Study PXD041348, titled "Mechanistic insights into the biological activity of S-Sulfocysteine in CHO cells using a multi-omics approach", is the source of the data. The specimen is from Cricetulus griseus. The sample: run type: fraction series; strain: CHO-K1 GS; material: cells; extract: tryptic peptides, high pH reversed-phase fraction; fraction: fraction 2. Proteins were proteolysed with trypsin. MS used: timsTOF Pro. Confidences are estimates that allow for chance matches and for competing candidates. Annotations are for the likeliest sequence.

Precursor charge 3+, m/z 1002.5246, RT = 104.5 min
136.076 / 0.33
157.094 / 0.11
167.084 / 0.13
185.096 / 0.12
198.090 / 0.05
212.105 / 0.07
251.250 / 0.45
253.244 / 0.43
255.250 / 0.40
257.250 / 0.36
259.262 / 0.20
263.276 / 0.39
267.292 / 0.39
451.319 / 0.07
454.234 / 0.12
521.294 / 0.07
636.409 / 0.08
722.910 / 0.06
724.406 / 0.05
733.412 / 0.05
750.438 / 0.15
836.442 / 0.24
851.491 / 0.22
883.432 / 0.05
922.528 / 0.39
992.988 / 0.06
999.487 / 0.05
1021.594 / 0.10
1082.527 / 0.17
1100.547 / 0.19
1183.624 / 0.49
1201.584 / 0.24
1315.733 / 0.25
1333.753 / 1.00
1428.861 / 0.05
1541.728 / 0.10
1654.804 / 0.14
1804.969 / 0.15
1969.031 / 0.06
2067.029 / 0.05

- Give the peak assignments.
  136.076	imm. Y
212.105	PN internal
451.319	y1
521.294	b2
636.409	y3
733.412	y4-NH3
750.438	y4
836.442	b5
851.491	y5
922.528	y6
999.487	b6
1021.594	y7
1082.527	b7-H2O
1100.547	b7
1201.584	b8
1315.733	y10-H2O
1333.753	y10
1541.728	b12-H2O
1654.804	b13-H2O
1804.969	y15
2067.029	b17-NH3

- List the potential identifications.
  (tmtpro)-ESVTDYTTPSSSLPNTVATNNAK(tmtpro) (confidence 99%)